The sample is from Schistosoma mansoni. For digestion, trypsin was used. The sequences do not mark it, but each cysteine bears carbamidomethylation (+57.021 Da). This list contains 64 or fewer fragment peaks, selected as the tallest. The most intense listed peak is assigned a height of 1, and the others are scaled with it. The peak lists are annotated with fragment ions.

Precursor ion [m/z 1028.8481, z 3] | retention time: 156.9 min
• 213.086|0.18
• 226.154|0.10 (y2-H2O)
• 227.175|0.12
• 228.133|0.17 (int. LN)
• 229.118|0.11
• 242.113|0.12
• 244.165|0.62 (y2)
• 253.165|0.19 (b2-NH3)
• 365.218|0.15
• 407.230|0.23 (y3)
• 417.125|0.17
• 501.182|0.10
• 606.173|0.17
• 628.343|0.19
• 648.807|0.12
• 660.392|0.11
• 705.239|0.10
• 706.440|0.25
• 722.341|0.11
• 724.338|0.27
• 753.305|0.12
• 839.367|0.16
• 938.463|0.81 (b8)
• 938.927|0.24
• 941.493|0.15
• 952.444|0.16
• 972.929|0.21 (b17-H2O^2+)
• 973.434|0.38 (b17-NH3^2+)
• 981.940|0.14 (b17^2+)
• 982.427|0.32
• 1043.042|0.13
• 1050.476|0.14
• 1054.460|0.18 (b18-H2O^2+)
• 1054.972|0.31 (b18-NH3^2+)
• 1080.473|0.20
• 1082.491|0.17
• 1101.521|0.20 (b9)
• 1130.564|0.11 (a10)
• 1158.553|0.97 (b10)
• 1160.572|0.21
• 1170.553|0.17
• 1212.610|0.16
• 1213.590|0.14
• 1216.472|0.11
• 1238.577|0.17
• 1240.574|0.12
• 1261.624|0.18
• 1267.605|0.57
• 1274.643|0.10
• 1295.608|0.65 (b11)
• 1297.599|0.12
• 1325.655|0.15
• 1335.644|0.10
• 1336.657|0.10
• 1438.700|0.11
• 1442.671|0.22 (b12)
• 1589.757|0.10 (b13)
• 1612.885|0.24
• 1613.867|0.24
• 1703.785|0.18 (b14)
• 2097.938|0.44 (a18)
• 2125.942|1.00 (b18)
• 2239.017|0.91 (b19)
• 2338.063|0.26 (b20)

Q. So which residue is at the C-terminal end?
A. Lysine, K.

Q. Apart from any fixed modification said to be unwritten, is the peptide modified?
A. No, there is none to report.

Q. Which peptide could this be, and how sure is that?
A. IRPVNENDYGHFFNGDSYIVLNIYPK (prob. 99%)

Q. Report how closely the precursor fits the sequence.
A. Calculation gives m/z 1028.8453, hence an error of +2.7 ppm.

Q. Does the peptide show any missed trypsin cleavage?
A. Missed sites: 0.